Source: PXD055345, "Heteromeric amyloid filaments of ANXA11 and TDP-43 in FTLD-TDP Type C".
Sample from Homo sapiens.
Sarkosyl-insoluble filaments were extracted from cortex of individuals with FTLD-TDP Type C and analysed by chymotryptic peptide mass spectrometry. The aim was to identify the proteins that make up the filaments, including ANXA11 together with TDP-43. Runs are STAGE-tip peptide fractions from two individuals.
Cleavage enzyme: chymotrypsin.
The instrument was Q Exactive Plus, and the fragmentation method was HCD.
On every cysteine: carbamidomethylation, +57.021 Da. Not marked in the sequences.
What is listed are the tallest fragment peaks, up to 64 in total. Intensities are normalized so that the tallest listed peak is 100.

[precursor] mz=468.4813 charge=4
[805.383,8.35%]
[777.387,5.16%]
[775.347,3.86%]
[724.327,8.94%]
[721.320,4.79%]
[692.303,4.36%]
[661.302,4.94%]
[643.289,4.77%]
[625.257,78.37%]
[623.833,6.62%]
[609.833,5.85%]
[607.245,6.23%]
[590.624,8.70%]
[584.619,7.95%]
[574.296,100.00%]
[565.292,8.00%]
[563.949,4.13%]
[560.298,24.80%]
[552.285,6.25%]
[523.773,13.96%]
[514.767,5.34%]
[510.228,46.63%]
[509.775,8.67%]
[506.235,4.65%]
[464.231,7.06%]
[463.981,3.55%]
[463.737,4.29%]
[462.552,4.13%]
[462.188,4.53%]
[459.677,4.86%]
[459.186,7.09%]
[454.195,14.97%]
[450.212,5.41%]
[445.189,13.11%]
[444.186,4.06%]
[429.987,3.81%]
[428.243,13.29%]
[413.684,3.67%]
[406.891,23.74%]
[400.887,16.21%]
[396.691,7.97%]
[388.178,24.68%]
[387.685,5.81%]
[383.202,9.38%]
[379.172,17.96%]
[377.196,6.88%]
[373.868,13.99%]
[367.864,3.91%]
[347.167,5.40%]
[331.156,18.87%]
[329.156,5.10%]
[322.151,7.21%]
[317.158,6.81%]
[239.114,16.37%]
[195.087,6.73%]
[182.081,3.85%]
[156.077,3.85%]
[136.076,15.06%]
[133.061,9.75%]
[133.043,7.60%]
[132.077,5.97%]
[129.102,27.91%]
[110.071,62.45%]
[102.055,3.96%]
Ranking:
- TTRPKRDYEVDGRDY (firm)
Mods: none | Elemental formula: C79H123N25O28 | Precursor error: -0.5 ppm | Share of listed intensity explained: 42% | Observed mass: 1869.896 Da | Termini: one end was not made by the enzyme | Order taken from the database: T2-D7, G12-D14
Annotated peaks: 102.055 immonium E; 136.076 immonium Y; 182.081 y1+; 329.156 DGR internal; 383.202 b9+++; 428.243 b7++; 444.186 DGRD internal; 463.981 p-H2O++++; 464.231 p-H2O++++ 13C; 509.775 b8++; 510.228 y4+; 563.949 b14+++; 565.292 b9-H2O++; 574.296 b9++; 590.624 y14+++; 607.245 y5-H2O+; 623.833 b10++; 625.257 y5+; 724.327 y6+